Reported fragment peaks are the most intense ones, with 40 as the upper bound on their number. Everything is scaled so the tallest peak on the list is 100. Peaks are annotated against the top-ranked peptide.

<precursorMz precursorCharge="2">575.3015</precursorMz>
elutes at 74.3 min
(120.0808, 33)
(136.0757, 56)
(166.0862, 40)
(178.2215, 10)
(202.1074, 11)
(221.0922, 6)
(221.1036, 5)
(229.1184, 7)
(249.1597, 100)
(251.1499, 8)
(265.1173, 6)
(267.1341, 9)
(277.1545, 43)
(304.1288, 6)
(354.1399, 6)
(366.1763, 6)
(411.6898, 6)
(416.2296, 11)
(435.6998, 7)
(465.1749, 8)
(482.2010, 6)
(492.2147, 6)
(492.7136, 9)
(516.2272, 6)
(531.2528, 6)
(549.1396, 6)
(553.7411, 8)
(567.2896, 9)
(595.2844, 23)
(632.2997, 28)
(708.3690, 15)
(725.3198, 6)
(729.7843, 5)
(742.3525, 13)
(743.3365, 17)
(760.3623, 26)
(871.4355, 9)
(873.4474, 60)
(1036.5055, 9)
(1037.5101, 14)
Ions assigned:
ion	m/z
a2	249.1597
y7	873.4474
immonium Y	136.0757
b2	277.1545
y1	166.0862
immonium F	120.0808
y5	632.2997
y6	760.3623
y6-NH3	743.3365
y6-H2O	742.3525
y3	416.2296
y8	1036.5055
b7	871.4355
internal HL	251.1499
internal DHL	366.1763
internal TDH	354.1399
y4	531.2528
internal QTDH	482.2010
Ranked matches:
- LYIQTDHLF (confidence 0.99)
Molecular formula: C55H80N12O15
Calculated mass: 1148.5866 Da
Precursor error: +1.6 ppm
Share of listed intensity explained: 72%
Bonds covered: 8 of 8
Species: Homo sapiens
Order not shown by the fragments: none

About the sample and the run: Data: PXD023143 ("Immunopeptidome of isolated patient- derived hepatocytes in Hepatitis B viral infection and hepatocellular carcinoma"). The sample under study is from Homo sapiens. Note that the peptides were measured with no protease digestion. MS2 spectra: HCD, acquired on Orbitrap Fusion Lumos.